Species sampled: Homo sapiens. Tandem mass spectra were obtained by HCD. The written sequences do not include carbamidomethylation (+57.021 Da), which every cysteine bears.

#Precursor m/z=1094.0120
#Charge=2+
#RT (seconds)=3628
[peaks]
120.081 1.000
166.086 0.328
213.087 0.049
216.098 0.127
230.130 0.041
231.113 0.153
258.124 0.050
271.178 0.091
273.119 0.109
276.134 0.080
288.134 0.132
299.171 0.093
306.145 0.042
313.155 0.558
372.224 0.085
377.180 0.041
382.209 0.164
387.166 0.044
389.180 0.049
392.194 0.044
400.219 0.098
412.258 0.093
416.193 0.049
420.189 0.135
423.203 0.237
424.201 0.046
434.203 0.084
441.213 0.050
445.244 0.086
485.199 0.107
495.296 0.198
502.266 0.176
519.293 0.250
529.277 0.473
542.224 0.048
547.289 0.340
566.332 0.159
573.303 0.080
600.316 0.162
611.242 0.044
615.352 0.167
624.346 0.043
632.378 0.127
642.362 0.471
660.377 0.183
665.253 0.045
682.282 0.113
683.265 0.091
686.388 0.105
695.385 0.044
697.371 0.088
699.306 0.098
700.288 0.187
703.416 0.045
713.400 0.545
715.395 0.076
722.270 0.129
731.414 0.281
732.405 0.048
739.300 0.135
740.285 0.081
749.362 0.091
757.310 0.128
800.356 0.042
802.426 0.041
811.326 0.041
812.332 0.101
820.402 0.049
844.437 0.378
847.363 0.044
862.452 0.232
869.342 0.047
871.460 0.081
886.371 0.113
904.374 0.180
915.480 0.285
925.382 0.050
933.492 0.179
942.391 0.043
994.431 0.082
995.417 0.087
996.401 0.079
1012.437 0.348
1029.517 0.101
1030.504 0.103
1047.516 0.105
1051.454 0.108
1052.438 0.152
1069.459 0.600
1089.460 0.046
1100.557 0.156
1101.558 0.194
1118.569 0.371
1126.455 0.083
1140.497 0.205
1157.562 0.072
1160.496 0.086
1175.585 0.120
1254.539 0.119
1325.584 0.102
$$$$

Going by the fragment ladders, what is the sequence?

The precursor is at m/z 1094.0120, its charge is 2+, and its neutral mass is 2186.009 Da.

y series, read from the C-terminus, beginning at water plus a proton (19.018):
y1 166.086: +147.068 = F
y2 313.155: +147.069 = F
y3 441.213: +128.058 = Q
y ion 699.306: +258.093 = maybe E + E
y ion 800.356: +101.050 = T
y ion 1012.437: +212.081 = possibly D + P
y ion 1069.459: +57.022 = G
y ion 1140.497: +71.038 = A
y ion 1254.539: +114.042 = N
y ion 1325.584: +71.045 = A
What is left from the last y ion to MH+: 861.43 = an unresolved gap

From a start of one proton (1.007), the b ions read from the N-terminal end:
b ion 306.145: +305.138 = an unresolved gap
b ion 377.180: +71.035 = A
b ion 434.203: +57.023 = G
b ion 547.289: +113.086 = L/I
b ion 660.377: +113.088 = L/I
b ion 731.414: +71.037 = A
b ion 862.452: +131.038 = M
b ion 933.492: +71.040 = A
b ion 1047.516: +114.024 = N
b ion 1118.569: +71.053 = A
b ion 1175.585: +57.016 = G

Combined: [gap 305.138]AGLLAMANAG[gap 212.081]T[gap 258.093]QFF. These steps give only the mass of each gap. L is written for L/I.

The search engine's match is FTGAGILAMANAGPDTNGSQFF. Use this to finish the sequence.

- FTG: calculated 305.138, observed 305.138
- PD: calculated 212.080, observed 212.081
- NGS: calculated 258.096, observed 258.093
Peptide mass: 2186.010 Da (calculated).

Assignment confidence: secure
Fragment ions:
120.081	imm. F
166.086	y(1)+
213.087	PD internal
216.098	TN internal
231.113	b(2)-H2O+
273.119	TNG internal
276.134	QF internal
288.134	b(3)-H2O+
299.171	GAGI internal
306.145	b(3)+
313.155	y(2)+
377.180	b(4)+
387.166	NGSQ internal
416.193	b(5)-H2O+
420.189	GSQF internal
423.203	y(3)-H2O+
434.203	b(5)+
441.213	y(3)+
485.199	PDTNG internal
519.293	a(6)+
529.277	b(6)-H2O+
547.289	b(6)+
632.378	a(7)+
642.362	b(7)-H2O+
660.377	b(7)+
682.282	y(6)-NH3+
699.306	y(6)+
703.416	a(8)+
713.400	b(8)-H2O+
731.414	b(8)+
800.356	y(7)+
844.437	b(9)-H2O+
862.452	b(9)+
915.480	b(10)-H2O+
933.492	b(10)+
994.431	y(9)-H2O+
995.417	y(9)-NH3+
1012.437	y(9)+
1029.517	b(11)-H2O+
1030.504	b(11)-NH3+
1047.516	b(11)+
1051.454	y(10)-H2O+
1052.438	y(10)-NH3+
1069.459	y(10)+
1100.557	b(12)-H2O+
1101.558	b(12)-H2O+ 13C
1118.569	b(12)+
1140.497	y(11)+
1157.562	b(13)-H2O+
1175.585	b(13)+
1254.539	y(12)+
1325.584	y(13)+